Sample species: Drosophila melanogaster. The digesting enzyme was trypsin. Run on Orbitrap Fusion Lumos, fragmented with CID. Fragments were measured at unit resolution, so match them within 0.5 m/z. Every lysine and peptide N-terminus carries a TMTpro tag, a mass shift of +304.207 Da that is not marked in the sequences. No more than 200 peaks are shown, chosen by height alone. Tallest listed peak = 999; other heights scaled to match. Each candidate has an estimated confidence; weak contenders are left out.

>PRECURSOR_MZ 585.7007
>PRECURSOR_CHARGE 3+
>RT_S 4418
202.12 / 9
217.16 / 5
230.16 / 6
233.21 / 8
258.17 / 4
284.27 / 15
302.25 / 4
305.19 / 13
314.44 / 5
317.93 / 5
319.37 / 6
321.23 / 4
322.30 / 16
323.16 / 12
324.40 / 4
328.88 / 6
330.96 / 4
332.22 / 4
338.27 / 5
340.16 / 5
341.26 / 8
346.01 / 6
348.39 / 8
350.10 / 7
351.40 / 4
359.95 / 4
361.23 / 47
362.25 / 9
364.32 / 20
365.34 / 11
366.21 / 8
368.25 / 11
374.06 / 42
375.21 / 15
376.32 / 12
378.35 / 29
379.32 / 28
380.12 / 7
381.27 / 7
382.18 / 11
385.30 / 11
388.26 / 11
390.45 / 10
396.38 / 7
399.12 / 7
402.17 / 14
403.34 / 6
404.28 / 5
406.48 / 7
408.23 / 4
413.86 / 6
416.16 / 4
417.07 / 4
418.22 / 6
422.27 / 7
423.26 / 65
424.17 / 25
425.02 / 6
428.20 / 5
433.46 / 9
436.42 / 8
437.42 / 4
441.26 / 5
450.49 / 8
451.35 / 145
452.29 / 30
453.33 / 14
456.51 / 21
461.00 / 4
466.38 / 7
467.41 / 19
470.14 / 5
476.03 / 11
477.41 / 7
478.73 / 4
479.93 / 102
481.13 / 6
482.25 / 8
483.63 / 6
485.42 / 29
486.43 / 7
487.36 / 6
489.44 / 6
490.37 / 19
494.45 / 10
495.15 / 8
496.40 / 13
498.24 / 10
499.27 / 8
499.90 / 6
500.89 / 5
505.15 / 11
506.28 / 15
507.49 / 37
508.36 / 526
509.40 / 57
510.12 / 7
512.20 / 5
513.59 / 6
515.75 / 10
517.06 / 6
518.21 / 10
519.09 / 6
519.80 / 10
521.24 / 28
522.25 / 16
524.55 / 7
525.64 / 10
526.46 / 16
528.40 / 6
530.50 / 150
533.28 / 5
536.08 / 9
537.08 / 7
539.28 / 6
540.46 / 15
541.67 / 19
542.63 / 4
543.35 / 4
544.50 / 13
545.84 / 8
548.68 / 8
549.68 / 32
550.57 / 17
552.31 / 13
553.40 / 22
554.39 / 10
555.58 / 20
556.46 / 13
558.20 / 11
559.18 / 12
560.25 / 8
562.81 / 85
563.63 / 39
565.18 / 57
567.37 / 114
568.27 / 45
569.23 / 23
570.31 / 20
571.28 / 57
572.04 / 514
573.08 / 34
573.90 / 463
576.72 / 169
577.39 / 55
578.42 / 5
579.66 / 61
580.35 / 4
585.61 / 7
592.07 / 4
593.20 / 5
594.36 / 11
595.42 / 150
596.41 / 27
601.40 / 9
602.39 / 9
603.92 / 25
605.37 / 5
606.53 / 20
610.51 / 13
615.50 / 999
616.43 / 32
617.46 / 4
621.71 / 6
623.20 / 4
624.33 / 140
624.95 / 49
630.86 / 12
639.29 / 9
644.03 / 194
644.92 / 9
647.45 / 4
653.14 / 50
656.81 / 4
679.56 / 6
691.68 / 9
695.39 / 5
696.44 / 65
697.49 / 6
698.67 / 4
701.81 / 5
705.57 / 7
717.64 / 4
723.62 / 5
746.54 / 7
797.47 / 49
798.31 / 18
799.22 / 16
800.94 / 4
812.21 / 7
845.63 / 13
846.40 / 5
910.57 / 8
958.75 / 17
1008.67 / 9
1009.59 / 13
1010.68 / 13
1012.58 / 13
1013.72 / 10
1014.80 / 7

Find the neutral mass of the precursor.
First m/z − 1.00728, then × 3: 1754.080 Da.

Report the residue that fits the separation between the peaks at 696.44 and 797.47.
The gap equals 101.03 and corresponds to threonine (T), which has a residue mass of 101.05.

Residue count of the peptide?
Residue count: 12.

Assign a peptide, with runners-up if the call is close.
ASAIVVITTSGK
Match confidence: confident

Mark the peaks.
423.26 → b6 2+
451.35 → y1
452.29 → y1 isotope
479.93 → b7 2+
508.36 → y2
509.40 → y2 isotope
530.50 → b8 2+
572.04 → b9-H2O 2+
577.39 → y3-H2O
578.42 → y3-H2O isotope
595.42 → y3
596.41 → y3 isotope
615.50 → b10-H2O 2+
624.33 → b10 2+
644.03 → b11-H2O 2+
653.14 → b11 2+
696.44 → y4
697.49 → y4 isotope
797.47 → y5
798.31 → y5 isotope

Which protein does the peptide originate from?
Pyruvate kinase (Pyk, O62619), residues 427 to 438.

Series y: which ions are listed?
y1, y2, y3, y4 and y5.

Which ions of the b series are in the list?
b6, b7, b8, b10 and b11.